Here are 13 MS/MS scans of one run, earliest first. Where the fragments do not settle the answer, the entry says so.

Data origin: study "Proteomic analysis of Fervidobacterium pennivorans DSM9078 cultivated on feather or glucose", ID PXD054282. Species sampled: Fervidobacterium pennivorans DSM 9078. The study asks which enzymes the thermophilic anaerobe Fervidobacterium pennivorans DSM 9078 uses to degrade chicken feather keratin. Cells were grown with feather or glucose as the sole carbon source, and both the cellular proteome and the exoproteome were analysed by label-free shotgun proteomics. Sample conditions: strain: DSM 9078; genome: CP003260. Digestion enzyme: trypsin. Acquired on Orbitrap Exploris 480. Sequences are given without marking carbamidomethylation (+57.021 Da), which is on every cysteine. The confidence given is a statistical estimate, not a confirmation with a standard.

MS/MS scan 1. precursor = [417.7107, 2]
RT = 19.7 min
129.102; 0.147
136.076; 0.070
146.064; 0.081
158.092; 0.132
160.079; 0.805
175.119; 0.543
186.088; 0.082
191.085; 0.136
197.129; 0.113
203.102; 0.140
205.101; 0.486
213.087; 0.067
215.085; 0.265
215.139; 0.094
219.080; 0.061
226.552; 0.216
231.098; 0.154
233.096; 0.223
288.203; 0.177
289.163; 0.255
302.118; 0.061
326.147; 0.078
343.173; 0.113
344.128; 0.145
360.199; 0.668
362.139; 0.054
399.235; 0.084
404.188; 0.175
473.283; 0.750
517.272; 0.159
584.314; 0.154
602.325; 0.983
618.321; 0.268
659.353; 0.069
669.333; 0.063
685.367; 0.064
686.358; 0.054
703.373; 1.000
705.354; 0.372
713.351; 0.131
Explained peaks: 175.119 is y1, 360.199 is y3, 473.283 is y4, 602.325 is y5, 703.373 is y6, 233.096 is b2, 362.139 is b3, 158.092 is y1-17, 343.173 is y3-17, 584.314 is y5-18, 685.367 is y6-18, 215.085 is b2-18, 344.128 is b3-18, 205.101 is a2, 186.088 is int GQ, 203.102 is int TE-28, 213.087 is int TE-18, 231.098 is int TE
Rank 1: MTEIGQR 0.99
Modifications: none
Formula: C33H59N11O12S
Theoretical neutral mass: 833.4065 Da
Intensity explained: 62%
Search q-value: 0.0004

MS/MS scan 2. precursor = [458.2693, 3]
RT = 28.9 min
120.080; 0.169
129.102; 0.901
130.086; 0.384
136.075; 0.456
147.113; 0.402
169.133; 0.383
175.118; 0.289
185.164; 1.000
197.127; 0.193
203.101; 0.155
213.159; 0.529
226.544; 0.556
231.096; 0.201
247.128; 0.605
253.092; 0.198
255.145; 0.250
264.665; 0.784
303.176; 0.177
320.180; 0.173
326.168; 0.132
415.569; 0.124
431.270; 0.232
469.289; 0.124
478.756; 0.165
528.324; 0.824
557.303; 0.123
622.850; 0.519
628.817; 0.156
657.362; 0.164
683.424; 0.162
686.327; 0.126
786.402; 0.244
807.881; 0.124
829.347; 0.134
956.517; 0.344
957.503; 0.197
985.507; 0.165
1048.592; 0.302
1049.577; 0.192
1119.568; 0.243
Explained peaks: 147.113 is y1, 1048.592 is y8, 622.850 is y10^2+, 415.569 is y10^3+, 557.303 is b9^2+, 129.102 is y1-18, 130.086 is y1-17, 120.080 is imm(F)
Rank 1: KPVEINREFIK 0.90
Modifications: none
Formula: C63H105N17O17
Theoretical neutral mass: 1371.7874 Da
Intensity explained: 23%
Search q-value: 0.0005

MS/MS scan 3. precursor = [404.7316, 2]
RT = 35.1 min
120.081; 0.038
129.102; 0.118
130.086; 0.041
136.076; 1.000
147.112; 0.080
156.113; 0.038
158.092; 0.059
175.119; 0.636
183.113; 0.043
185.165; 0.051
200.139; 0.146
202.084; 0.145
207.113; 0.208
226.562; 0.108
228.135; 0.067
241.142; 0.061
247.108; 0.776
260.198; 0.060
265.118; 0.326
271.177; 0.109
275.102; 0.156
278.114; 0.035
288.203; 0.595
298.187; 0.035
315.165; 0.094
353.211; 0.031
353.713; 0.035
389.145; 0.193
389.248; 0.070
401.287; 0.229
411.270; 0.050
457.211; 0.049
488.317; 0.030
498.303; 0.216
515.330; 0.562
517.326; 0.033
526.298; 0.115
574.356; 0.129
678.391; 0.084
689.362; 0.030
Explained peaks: 147.112 is y1, 260.198 is y2, 517.326 is y4, 574.356 is y5, 129.102 is y1-18, 130.086 is y1-17, 207.113 is a2, 315.165 is int GEK, 136.076 is imm(Y)
Rank 1: YAGEKIK 0.40 / AYSNLLK 0.20

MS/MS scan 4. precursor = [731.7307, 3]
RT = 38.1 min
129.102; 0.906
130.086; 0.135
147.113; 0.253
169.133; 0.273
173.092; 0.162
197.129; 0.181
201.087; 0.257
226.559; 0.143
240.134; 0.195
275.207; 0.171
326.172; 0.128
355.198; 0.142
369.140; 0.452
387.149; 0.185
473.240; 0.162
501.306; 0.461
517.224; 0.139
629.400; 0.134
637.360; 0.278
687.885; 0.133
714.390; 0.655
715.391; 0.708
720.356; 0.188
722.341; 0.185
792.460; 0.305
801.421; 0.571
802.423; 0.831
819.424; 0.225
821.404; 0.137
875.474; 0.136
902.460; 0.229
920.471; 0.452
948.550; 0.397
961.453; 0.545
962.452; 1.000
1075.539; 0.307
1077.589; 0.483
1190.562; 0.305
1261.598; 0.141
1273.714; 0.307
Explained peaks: 147.113 is y1, 275.207 is y2, 501.306 is y4, 629.400 is y5, 792.460 is y6, 948.550 is y8, 1077.589 is y9, 1273.714 is y11, 637.360 is y11^2+, 687.885 is y12^2+, 875.474 is y15^2+, 720.356 is b6, 819.424 is b7, 920.471 is b8, 129.102 is y1-18, 130.086 is y1-17, 801.421 is b7-18, 902.460 is b8-18, 326.172 is int PVE, 355.198 is int KPE
Rank 1: VSEKFEVTPVEGVYKPEKK 0.99
Modifications: none
Formula: C101H161N23O31
Theoretical neutral mass: 2192.1729 Da
Intensity explained: 46%
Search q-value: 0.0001

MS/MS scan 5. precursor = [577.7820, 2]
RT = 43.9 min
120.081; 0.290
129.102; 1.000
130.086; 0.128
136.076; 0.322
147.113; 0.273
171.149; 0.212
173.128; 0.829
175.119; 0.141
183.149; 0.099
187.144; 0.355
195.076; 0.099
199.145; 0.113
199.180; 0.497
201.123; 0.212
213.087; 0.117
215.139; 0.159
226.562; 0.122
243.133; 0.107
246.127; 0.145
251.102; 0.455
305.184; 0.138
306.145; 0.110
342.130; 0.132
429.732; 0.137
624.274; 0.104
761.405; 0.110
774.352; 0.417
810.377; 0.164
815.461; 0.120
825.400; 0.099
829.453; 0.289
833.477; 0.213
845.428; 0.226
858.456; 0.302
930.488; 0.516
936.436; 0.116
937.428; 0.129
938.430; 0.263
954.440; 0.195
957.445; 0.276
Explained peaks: 147.113 is y1, 305.184 is y3, 825.400 is y7, 954.440 is y8, 201.123 is b2, 129.102 is y1-18, 130.086 is y1-17, 936.436 is y8-18, 173.128 is a2, 136.076 is imm(Y)
Rank 1: SIEYDIETGK 0.90
Modifications: none
Formula: C50H79N11O20
Theoretical neutral mass: 1153.5503 Da
Intensity explained: 34%
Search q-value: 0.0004

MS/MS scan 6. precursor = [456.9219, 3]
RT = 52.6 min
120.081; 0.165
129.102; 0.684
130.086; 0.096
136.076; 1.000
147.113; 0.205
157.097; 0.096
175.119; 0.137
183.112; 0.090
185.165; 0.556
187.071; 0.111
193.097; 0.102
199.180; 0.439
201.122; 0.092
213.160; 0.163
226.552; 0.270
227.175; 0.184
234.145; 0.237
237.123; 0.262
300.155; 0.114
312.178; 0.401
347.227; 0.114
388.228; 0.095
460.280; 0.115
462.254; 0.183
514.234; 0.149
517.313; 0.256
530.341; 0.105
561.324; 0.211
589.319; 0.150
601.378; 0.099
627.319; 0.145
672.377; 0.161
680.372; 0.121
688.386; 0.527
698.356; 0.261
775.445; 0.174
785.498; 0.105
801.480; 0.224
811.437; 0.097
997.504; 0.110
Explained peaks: 147.113 is y1, 234.145 is y2, 347.227 is y3, 462.254 is y4, 561.324 is y5, 517.313 is b5, 680.372 is b6, 129.102 is y1-18, 130.086 is y1-17, 120.081 is imm(F), 136.076 is imm(Y)
Rank 1: KFLAGYQVDLSK 0.99
Modifications: none
Formula: C64H101N15O18
Theoretical neutral mass: 1367.7449 Da
Intensity explained: 37%
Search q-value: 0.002
Another precursor seems to contribute: VIGVGEIAISDHR/3 at m/z 455.92, with 175.119 is y1, 213.160 is b2, 312.178 is y2, 514.234 is y4, 627.319 is y5, 698.356 is y6, 811.437 is y7, 997.504 is y9

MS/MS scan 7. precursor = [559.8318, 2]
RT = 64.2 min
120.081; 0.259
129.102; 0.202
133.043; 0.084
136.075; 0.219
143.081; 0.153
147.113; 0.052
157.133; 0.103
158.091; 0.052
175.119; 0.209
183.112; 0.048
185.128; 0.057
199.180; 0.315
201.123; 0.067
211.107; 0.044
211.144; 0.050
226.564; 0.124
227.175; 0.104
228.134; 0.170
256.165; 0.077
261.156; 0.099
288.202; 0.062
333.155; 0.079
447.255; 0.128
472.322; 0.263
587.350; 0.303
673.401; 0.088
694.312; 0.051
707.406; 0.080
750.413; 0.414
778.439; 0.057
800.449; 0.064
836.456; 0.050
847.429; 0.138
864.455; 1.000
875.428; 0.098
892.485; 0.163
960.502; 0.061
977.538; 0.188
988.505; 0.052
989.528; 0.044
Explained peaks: 147.113 is y1, 261.156 is y2, 447.255 is y4, 707.406 is y6, 778.439 is y7, 892.485 is y8, 227.175 is b2, 129.102 is y1-18, 199.180 is a2, 333.155 is int NAF, 120.081 is imm(F)
Rank 1: ILNAFISVNK 0.99
Modifications: none
Formula: C52H87N13O14
Theoretical neutral mass: 1117.6495 Da
Intensity explained: 26%
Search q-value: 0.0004

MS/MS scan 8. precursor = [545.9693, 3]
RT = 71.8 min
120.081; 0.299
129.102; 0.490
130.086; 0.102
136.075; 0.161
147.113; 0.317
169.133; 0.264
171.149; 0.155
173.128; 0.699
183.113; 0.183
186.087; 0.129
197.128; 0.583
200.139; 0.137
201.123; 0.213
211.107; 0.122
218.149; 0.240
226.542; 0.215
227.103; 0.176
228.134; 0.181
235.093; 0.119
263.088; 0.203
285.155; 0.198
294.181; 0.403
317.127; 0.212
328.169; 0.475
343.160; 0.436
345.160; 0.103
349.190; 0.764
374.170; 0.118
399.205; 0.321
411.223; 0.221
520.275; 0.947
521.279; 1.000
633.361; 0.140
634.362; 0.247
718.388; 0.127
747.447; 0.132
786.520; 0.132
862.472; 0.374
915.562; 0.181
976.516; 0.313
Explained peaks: 786.520 is y7, 915.562 is y8, 718.388 is y12^2+, 201.123 is b2, 183.113 is b2-18, 173.128 is a2, 136.075 is imm(Y)
Rank 1: SIEYDIETGKLLVR 0.60

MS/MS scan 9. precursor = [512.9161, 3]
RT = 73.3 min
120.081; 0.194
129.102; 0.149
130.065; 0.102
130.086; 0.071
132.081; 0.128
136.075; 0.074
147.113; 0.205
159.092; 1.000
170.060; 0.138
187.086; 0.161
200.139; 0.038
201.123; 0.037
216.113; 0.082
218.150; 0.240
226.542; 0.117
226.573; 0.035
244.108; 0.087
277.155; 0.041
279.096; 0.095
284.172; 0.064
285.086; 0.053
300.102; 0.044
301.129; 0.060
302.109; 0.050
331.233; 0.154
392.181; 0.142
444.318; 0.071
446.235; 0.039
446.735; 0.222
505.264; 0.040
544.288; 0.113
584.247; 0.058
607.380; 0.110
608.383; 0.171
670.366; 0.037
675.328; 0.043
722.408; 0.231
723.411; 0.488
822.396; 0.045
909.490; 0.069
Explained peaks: 147.113 is y1, 284.172 is y2, 544.288 is y4, 675.328 is y5, 822.396 is y6, 129.102 is y1-18, 130.086 is y1-17, 300.102 is b3-17, 584.247 is b6-18, 120.081 is imm(F), 136.075 is imm(Y)
Rank 1: QGMAVDIFMPYHK 0.90
Modifications: none
Formula: C70H105N17O18S2
Theoretical neutral mass: 1535.7265 Da
Intensity explained: 20%
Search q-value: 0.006
Another precursor seems to contribute: GGWDYLLAK/2 at m/z 511.77, with 218.150 is y2, 301.129 is b3, 331.233 is y3, 444.318 is y4, 607.380 is y5, 722.408 is y6

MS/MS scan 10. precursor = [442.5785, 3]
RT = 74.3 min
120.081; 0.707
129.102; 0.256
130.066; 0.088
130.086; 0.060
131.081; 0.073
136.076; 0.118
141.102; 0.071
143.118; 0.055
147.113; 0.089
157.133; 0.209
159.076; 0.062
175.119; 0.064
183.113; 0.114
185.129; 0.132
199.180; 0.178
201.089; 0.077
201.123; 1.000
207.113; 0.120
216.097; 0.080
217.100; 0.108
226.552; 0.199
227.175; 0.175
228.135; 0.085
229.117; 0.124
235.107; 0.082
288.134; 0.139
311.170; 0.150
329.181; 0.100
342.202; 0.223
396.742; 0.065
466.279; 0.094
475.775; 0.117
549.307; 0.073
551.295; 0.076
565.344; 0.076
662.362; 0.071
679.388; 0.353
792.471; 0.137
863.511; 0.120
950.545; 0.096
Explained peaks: 147.113 is y1, 466.279 is y3, 565.344 is y4, 679.388 is y5, 792.471 is y6, 396.742 is y6^2+, 863.511 is y7, 950.545 is y8, 475.775 is y8^2+, 549.307 is y9^2+, 229.117 is b2, 129.102 is y1-18, 130.086 is y1-17, 662.362 is y5-17, 201.123 is a2, 131.081 is int SA-28, 157.133 is int AI-28, 159.076 is int SA, 185.129 is int AI, 207.113 is int FS-28, 228.135 is int IN, 235.107 is int FS, 120.081 is imm(F), 136.076 is imm(Y)
Rank 1: DLFSAINVYRK 0.99
Modifications: none
Formula: C61H96N16O17
Theoretical neutral mass: 1324.7139 Da
Intensity explained: 69%
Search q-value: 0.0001

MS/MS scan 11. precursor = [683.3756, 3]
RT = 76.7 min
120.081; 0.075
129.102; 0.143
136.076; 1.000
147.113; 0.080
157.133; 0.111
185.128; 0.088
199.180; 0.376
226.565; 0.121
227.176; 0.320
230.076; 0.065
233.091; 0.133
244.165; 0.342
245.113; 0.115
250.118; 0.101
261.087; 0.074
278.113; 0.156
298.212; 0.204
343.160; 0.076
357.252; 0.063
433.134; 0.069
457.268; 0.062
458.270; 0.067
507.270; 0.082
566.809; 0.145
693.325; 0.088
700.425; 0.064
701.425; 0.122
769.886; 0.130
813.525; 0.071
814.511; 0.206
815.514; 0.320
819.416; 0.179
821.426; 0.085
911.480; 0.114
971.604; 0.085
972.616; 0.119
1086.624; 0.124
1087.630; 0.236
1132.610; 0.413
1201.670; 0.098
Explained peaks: 507.270 is y4, 693.325 is y6, 821.426 is y7, 1132.610 is y10, 566.809 is y10^2+, 769.886 is y13^2+, 819.416 is y14^2+, 911.480 is y16^2+, 227.176 is b2, 298.212 is b3, 199.180 is a2, 157.133 is int LA-28, 185.128 is int LA, 250.118 is int NY-28, 278.113 is int NY, 343.160 is int VEN, 120.081 is imm(F), 136.076 is imm(Y)
Rank 1: LLAIVENYPTLKADANFR 0.90
Modifications: none
Formula: C94H150N24O27
Theoretical neutral mass: 2047.1102 Da
Intensity explained: 57%
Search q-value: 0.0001

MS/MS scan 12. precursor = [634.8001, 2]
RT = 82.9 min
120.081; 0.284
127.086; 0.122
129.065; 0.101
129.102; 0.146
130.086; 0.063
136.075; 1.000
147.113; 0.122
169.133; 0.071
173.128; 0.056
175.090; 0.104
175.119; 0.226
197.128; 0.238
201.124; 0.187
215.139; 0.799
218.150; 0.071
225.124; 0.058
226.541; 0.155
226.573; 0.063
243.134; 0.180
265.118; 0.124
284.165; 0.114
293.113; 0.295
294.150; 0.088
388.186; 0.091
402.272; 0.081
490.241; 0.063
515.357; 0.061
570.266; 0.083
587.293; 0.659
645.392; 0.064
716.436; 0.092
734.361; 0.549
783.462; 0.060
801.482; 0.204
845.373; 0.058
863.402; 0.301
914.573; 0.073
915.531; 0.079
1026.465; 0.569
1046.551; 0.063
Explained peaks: 175.119 is y1, 490.241 is y3, 587.293 is y4, 294.150 is y4^2+, 734.361 is y5, 863.402 is y6, 1026.465 is y7, 243.134 is b2, 570.266 is y4-17, 225.124 is b2-18, 388.186 is b3-18, 215.139 is a2, 265.118 is int YE-28, 293.113 is int YE, 120.081 is imm(F), 136.075 is imm(Y)
Rank 1: EIYEFPWER 0.99
Modifications: none
Formula: C61H81N13O17
Theoretical neutral mass: 1267.5873 Da
Intensity explained: 69%
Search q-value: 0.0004

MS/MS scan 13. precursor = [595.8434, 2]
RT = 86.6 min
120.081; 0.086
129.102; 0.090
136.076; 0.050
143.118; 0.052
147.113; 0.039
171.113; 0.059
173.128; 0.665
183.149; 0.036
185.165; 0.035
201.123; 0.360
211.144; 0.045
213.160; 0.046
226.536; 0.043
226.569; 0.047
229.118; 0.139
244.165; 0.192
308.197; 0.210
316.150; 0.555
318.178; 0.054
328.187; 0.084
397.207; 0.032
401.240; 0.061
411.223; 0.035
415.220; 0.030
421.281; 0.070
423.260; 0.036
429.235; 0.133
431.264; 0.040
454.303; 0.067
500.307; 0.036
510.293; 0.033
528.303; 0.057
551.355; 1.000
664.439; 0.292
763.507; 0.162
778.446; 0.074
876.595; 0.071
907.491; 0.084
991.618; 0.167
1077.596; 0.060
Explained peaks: 147.113 is y1, 318.178 is y3, 431.264 is y4, 778.446 is y7, 907.491 is y8, 1077.596 is y10, 171.113 is b2, 129.102 is y1-18, 143.118 is a2, 120.081 is imm(F)
Rank 1: IGIESFLLNGK 0.90
Modifications: none
Formula: C55H91N13O16
Theoretical neutral mass: 1189.6707 Da
Intensity explained: 12%
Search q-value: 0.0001